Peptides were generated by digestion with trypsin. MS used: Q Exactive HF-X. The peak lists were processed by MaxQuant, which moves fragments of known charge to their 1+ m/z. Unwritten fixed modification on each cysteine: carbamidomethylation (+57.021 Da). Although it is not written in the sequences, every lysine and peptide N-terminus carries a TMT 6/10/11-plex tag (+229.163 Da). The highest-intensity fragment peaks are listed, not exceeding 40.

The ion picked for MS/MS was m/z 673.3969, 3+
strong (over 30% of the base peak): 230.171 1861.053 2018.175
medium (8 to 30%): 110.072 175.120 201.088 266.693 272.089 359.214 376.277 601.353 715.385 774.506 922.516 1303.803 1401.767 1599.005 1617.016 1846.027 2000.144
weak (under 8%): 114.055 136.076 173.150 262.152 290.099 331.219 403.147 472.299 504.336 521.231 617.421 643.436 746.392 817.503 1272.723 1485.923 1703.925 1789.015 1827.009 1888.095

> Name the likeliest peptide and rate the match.
ELQDEKAELQK [0.99]

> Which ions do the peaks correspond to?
{"230.171": "whole tag", "331.219": "a1", "359.214": "b1", "376.277": "y1", "472.299": "b2", "504.336": "y2", "601.353": "b6 2+", "617.421": "y3", "715.385": "b4", "817.503": "y5", "1272.723": "b7", "1303.803": "y7", "1401.767": "b8", "2018.175": "prec"}